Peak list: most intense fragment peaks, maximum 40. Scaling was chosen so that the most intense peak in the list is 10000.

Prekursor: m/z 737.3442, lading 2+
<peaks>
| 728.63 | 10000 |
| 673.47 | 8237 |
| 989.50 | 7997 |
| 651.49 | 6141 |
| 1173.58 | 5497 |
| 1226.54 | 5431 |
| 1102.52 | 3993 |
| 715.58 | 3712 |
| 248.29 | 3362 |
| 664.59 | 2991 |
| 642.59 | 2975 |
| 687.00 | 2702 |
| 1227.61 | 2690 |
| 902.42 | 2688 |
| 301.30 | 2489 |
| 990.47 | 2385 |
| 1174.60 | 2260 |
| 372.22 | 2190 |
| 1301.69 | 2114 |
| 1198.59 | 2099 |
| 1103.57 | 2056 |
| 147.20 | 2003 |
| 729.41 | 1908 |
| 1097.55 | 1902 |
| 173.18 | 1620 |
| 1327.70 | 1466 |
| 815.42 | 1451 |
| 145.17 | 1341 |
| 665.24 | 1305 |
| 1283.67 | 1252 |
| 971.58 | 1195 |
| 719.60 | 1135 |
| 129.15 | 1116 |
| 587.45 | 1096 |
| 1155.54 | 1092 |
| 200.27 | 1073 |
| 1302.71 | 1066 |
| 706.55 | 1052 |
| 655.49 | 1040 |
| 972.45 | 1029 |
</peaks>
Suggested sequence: TAQALSSGSGSQETK + a sodium ion in place of a proton (+21.982 Da) (site open)
Match confidence: highly likely, 90%
Protein match: Serine/threonine-protein kinase OSR1 (OXSR1, O95747); Species: Homo sapiens; Measured neutral mass: 1472.674 Da
Peak identities: 147.20: y1 +K | 248.29: y2 +T | 815.42: y8 | 902.42: y9 +S | 989.50: y10 +S | 1102.52: y11 +L | 1173.58: y12 +A | 587.45: y12²⁺ | 1301.69: y13 +Q | 651.49: y13²⁺ | 687.00: y14²⁺ +A | 173.18: b2 +TA | 301.30: b3 +Q | 372.22: b4 +A | 1226.54: b13 | 1327.70: b14 +T | 129.15: y1-H2O | 1155.54: y12-H2O | 1283.67: y13-H2O | 145.17: a2 | 1198.59: a13 | 728.63: prec-H2O²⁺ | 990.47: y10 isotope | 1103.57: y11 isotope | 1174.60: y12 isotope | 1227.61: b13 isotope | 1302.71: y13 isotope

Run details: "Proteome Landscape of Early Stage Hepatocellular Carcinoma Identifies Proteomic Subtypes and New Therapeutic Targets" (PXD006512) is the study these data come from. Source species: Homo sapiens. Proteins were cut into peptides with trypsin. Which instrument and fragmentation? Orbitrap Fusion and HCD. Expect fragment mass errors of up to 0.5 m/z.